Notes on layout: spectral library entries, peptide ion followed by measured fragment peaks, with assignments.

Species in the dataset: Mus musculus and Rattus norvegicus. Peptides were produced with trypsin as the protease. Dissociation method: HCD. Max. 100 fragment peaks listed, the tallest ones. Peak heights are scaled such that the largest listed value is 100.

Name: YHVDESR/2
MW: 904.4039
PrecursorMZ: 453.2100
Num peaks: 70
102.056 2 immonium E
110.072 52 immonium H
110.095 1
110.460 2
112.076 1
112.087 3 immonium R-NH3
116.071 2
120.081 2
129.066 1
129.103 8
130.086 2
136.076 17 immonium Y
138.066 2
147.113 3
151.316 2
151.328 2
158.093 6 y(1)-NH3
166.062 21
175.120 17 y(1)
187.144 2
201.123 2
209.141 15 HV-CO internal
210.026 6
212.251 2
215.103 2 VD internal
228.114 13
229.100 2
237.110 2
237.135 12 HV internal
245.124 6 y(2)-NH3
256.107 2
262.120 2
262.152 34 y(2)
270.290 1
273.136 25 a(2)
284.104 34
288.205 3
301.091 2
301.131 72 b(2)
301.161 1
301.171 2
302.794 5
334.151 2
352.123 3
352.166 2 HVD internal
356.159 2
362.674 3 y(6)-H2O 2+
371.679 69 y(6) 2+
371.718 1
371.734 2
382.186 2 b(3)-H2O
391.141 3
391.195 34 y(3)
400.198 8 b(3)
404.226 2
435.163 2
435.691 5
444.210 1 precursor-H2O 2+
444.701 4 precursor-NH3 2+
481.210 3 HVDE internal
489.194 3 y(4)-NH3
506.223 40 y(4)
587.282 2 y(5)-H2O
588.262 3 y(5)-NH3
605.291 100 y(5)
605.375 1
615.269 2
742.345 7 y(6)
791.378 3
792.392 2
Certainty: confident, 99%

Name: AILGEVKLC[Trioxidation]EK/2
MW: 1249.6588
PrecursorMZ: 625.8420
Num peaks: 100
101.071 5
102.056 9 immonium E
110.072 11
120.081 15
129.067 3
129.103 40 y(1)-H2O
130.087 17 y(1)-NH3
133.044 3
136.077 22
141.103 3
143.118 6 LG-CO internal
145.061 2
147.113 38 y(1)
157.134 100 a(2)
157.149 5
158.092 3
159.077 4 GE-CO internal
159.092 3
169.135 3
171.114 16 LG internal
173.077 2
175.120 14
179.117 2
183.114 5
185.129 75 b(2)
187.072 6 GE internal
197.130 5
199.181 5 IL-CO internal
200.139 3
201.125 4
210.026 6
212.198 4
215.140 3
217.138 3
221.128 4
227.178 3 IL internal
228.136 3
228.172 8 VK internal
229.100 3
242.151 6
242.186 3 KL internal
244.167 3
253.190 4
258.111 3
258.145 12 y(2)-H2O
260.199 3
276.156 19 y(2)
286.141 5 GEV internal
298.213 7 b(3)
300.157 17 LGE internal
302.778 8
355.234 4 b(4)
371.190 5
371.236 3
384.298 4
397.206 3
399.226 12 LGEV internal
414.235 3 GEVK internal
427.151 28 y(3)
436.717 2
456.282 3 a(5)
484.277 3 b(5)
499.328 3
509.312 5
522.223 4 y(4)-H2O
524.941 7
527.322 25
540.237 15 y(4)
570.362 8
583.345 2 b(6)
593.299 2
595.295 3
596.344 3
601.260 3
617.305 3
621.291 4
622.398 5
640.404 13
650.336 3
668.332 38 y(5)
678.320 4
683.452 5
725.384 6
767.403 28 y(6)
789.348 3
792.403 3
807.365 9
824.523 4 b(8)
833.435 3
878.432 4 y(7)-H2O
893.368 7
896.443 7 y(7)
920.435 3
943.509 3
953.462 42 y(8)
958.833 3
984.570 3
992.449 4
1066.552 16 y(9)
1213.363 3
Certainty: probable, 90%